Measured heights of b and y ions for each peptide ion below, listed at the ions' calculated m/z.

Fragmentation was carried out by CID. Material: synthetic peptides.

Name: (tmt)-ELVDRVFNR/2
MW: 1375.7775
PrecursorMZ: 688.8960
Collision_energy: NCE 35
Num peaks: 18
346.204 9 y5++
359.213 62 b1+
421.750 6 b5++
436.230 9 y3+
471.285 3 b6++
472.297 56 b2+
509.793 82 y8++
535.299 74 y4+
544.819 6 b7++
571.365 62 b3+
601.840 100 b8++
806.427 6 y6+
842.493 12 b5+
905.495 3 y7+
941.562 6 b6+
1018.579 15 y8+
1088.630 6 b7+
1202.673 41 b8+

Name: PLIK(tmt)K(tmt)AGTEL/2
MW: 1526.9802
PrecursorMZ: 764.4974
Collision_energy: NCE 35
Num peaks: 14
519.876 45 b5++
555.394 31 b6++
583.905 27 b7++
602.887 29 y7++
634.429 37 b8++
659.429 53 y8++
681.486 17 b4+
698.950 100 b9++
715.971 26 y9++
847.509 20 y6+
1038.744 3 b5+
1109.781 1 b6+
1204.767 10 y7+
1317.851 3 y8+

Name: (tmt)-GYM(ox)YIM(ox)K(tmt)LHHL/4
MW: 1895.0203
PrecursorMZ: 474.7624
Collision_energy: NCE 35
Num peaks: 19
136.078 3 y3+++
269.161 4 y2+
341.871 3 y6+++
379.565 7 y7+++
406.220 4 y3+
433.920 9 y8+++
438.784 9 y5++
450.255 30 b2+
512.302 100 y6++
519.304 36 y4+
537.286 9 y10+++
543.296 4 b9+++
568.844 54 y7++
588.982 10 b10+++
597.290 30 b3+
650.376 79 y8++
689.369 1 b7++
745.911 1 b8++
760.354 23 b4+

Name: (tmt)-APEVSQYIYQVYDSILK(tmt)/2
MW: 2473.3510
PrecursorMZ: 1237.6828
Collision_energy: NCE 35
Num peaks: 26
376.276 12 y1+
489.360 8 y2+
527.303 11 b3+
679.382 3 y9++
689.476 44 y4+
713.403 17 b5+
804.503 16 y5+
817.456 5 y11++
841.462 17 b6+
967.566 10 y6+
1004.525 17 b7+
1039.056 9 y15++
1066.635 17 y7+
1087.583 8 y16++
1117.609 34 b8+
1194.693 100 y8+
1280.672 17 b9+
1357.756 51 y9+
1408.731 17 b10+
1470.841 30 y10+
1507.799 16 b11+
1633.904 15 y11+
1670.863 4 b12+
1761.962 4 y12+
1785.890 18 b13+
1848.995 18 y13+